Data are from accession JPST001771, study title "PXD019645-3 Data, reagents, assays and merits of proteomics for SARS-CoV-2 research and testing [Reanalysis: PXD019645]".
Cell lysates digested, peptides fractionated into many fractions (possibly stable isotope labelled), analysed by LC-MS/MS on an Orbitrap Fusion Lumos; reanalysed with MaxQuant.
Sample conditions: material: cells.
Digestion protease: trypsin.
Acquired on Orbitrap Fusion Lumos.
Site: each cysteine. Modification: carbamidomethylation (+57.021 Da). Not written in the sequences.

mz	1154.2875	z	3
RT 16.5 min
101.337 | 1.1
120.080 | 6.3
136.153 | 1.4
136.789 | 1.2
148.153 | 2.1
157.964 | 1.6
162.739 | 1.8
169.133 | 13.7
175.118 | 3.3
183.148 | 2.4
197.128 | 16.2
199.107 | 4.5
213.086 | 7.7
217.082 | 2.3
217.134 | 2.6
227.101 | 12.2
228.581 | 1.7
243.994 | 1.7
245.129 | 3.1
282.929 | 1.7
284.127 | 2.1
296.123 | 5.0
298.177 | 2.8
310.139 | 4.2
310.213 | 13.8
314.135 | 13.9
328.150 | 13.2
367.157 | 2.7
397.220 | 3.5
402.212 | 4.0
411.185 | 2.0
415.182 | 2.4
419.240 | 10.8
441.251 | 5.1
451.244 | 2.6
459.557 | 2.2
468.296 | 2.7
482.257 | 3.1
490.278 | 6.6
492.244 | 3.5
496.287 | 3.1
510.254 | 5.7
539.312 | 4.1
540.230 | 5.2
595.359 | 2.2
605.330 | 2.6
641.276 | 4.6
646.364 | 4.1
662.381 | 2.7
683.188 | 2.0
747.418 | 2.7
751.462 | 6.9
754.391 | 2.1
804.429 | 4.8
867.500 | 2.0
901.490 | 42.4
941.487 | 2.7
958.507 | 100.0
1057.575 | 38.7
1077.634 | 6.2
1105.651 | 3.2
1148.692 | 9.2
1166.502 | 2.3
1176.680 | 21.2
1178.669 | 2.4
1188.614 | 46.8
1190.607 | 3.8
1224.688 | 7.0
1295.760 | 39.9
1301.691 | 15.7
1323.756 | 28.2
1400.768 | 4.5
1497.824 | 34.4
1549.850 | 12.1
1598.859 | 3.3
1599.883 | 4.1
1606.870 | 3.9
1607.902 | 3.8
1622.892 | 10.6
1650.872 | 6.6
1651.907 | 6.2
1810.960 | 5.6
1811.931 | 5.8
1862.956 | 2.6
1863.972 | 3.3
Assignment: VPLWVRPGSLAFPETPDTPVIMVGPGTGVAPFR
Certainty: 99%
PTMs: none; Formula: C162H250N40O42S; Monoisotopic mass: 3459.8377 Da; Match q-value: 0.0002; Precursor neutral mass: 3459.841 Da
Fragment annotation: 120.080: imm. F | 169.133: a2+ | 175.118: y1+ | 197.128: b2+ | 199.107: internal TP | 213.086: internal PD | 217.082: internal DT | 217.134: internal FP-CO | 227.101: internal PE | 245.129: internal FP | 296.123: internal TPD-H2O | 298.177: internal TPV | 310.139: internal PET-H2O | 310.213: b3+ | 314.135: internal TPD | 328.150: internal PET | 397.220: internal PLW | 402.212: y3-NH3+ | 411.185: internal PDTP | 415.182: internal TPDT | 419.240: y3+ | 441.251: internal PVIM | 451.244: y9++ | 468.296: a4+ | 490.278: y4+ | 496.287: b4+ | 510.254: internal PDTPV | 540.230: internal PETPD | 595.359: b5+ | 641.276: internal PETPDT | 646.364: y6+ | 662.381: b12++ | 747.418: y7+ | 751.462: b6+ | 804.429: y8+ | 901.490: y9+ | 941.487: y10-NH3+ | 958.507: y10+ | 1057.575: y11+ | 1105.651: b10+ | 1148.692: a11+ | 1176.680: b11+ | 1188.614: y12+ | 1295.760: a12+ | 1301.691: y13+ | 1323.756: b12+ | 1400.768: y14+ | 1497.824: y15+ | 1549.850: b14+ | 1598.859: y16+ | 1622.892: a15+ | 1650.872: b15+ | 1810.960: y18+ | 1862.956: b17+ | 1863.972: b17+ M+1